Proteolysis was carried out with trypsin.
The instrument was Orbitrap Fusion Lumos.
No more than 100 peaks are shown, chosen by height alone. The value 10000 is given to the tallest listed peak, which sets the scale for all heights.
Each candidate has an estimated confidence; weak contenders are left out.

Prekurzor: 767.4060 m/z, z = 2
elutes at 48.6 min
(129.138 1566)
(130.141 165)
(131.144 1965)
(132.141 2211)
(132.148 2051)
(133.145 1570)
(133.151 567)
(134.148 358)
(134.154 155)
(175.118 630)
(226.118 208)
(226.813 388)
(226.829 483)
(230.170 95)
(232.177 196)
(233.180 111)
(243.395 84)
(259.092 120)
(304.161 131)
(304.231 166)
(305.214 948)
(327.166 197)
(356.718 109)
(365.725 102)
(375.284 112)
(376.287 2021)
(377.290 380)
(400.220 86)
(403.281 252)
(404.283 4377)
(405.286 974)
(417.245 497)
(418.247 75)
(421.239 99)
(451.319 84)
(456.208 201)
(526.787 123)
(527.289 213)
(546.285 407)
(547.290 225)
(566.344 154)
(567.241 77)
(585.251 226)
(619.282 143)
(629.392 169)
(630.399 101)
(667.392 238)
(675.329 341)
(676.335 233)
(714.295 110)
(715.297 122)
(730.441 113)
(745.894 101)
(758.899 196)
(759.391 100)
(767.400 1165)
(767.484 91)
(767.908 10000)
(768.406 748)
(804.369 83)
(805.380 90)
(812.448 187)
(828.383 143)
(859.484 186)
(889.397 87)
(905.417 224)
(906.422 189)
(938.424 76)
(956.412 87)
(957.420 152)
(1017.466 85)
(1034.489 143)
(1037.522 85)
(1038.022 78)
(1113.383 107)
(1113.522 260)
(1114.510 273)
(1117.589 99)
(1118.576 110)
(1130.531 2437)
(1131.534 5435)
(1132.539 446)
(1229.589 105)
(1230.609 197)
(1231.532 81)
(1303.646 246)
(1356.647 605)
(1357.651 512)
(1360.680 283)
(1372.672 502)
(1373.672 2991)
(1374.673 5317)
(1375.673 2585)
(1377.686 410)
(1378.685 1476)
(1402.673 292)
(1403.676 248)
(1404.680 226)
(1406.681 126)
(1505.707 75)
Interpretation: [TMTpro]-VPQTEEELER
Reliability: confident
Other candidates: none
PTMs: a TMTpro tag on the N-terminus
Precursor error: -2.1 ppm
Explained intensity: 40%
Cleavages seen: 8 of 9
Measured neutral mass: 1532.797 Da
Stretches of unproven order: P2-Q3
Identified fragments: b1+ = 404.28; y9+ = 1130.53; reporter = 132.14; reporter = 132.15; a1+ = 376.29; reporter = 131.14; reporter = 133.15; reporter = 129.14; b1+ iso1 = 405.29; cleaved tag = 305.21; y1+ = 175.12; reporter = 133.15; y3+ = 417.25; y4+ = 546.29; a1+ iso1 = 377.29; reporter = 134.15; y5+ = 675.33; y5+ iso1 = 676.34; internal PQTEE = 585.25; y4+ iso1 = 547.29; y7+ = 905.42; internal PQTE = 456.21; internal PQT = 327.17; parent-NH3++ = 758.90; y7+ iso1 = 906.42; b5+ = 859.48; b3+ = 629.39; reporter = 130.14; reporter = 134.15; y2+ = 304.16; b4+ = 730.44; internal PQTEEE = 714.30; b3+ iso1 = 630.40; y3-NH3+ = 400.22; y6+ = 804.37; y3+ iso1 = 418.25